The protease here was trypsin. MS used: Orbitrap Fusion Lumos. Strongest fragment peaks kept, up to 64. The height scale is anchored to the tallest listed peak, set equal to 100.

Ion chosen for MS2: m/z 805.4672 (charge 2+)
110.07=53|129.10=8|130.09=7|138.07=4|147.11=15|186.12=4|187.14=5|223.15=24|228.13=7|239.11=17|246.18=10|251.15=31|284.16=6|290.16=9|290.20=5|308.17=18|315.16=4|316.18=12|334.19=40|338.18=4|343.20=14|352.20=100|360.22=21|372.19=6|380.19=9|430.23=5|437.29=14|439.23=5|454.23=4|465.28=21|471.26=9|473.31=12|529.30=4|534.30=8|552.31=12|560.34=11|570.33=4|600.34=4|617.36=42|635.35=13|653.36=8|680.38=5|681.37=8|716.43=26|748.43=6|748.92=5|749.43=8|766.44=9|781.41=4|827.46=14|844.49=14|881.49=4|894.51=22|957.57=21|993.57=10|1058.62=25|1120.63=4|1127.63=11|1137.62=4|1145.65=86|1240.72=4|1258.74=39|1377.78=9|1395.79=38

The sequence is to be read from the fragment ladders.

The uncharged mass of the precursor at m/z 805.4672 (2+) is 1608.920 Da.

y series, C-terminal end first, starting from the mass of water plus a proton (19.018):
y1 147.11: +128.09 = K
y2 246.18: +99.07 = V
y3 360.22: +114.04 = N
y4 473.31: +113.09 = L/I
y5 560.34: +87.03 = S
y6 617.36: +57.02 = G
y7 716.43: +99.07 = V
y8 844.49: +128.06 = Q
y9 957.57: +113.08 = L/I
y10 1058.62: +101.05 = T
y11 1145.65: +87.03 = S
y12 1258.74: +113.09 = L/I
y13 1395.79: +137.05 = H
The gap from the last y ion to the whole peptide (MH+) is 214.14, which corresponds to a gap that fits L/I + T (order open)

b-ion ladder, read starting at the N-terminus, from a single proton (1.007):
b(n) 352.20: +351.19 = unidentified residues
b(n) 465.28: +113.08 = L/I
b(n) 552.31: +87.03 = S
b(n) 653.36: +101.05 = T
b(n) 766.44: +113.08 = L/I
b(n) 894.51: +128.07 = Q
b(n) 993.57: +99.06 = V
b(n) 1137.62: +144.05 = a gap that fits G + S (order open)

Sequence with mass gaps: [214.14 Da]HLSTLQVGSLNVK. Read L as L or I.

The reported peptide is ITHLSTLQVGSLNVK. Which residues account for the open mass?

Gap 214.14 -> IT (214.132)
Calculated mass 1608.920 Da; observed 1608.920 Da.

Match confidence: 99%
What each peak is: y1 = 147.11; y2 = 246.18; y3 = 360.22; y4 = 473.31; y5 = 560.34; y6 = 617.36; y7 = 716.43; y8 = 844.49; y9 = 957.57; y10 = 1058.62; y11 = 1145.65; y12 = 1258.74; y13 = 1395.79; y14++ = 748.92; b3 = 352.20; b4 = 465.28; b5 = 552.31; b6 = 653.36; b7 = 766.44; b8 = 894.51; b9 = 993.57; b11 = 1137.62; y1-H2O = 129.10; y1-NH3 = 130.09; y3-NH3 = 343.20; y6-NH3 = 600.34; y8-NH3 = 827.46; y12-H2O = 1240.72; y13-H2O = 1377.78; b3-H2O = 334.19; b5-H2O = 534.30; b6-H2O = 635.35; b7-H2O = 748.43; a2 = 187.14; a4 = 437.29; internal-HL-CO = 223.15; internal-QV = 228.13; internal-TH = 239.11; internal-HL = 251.15; internal-SLN = 315.16; internal-HLS = 338.18; internal-QVGS = 372.19; internal-STLQ = 430.23; internal-THLS = 439.23; imm(H) = 110.07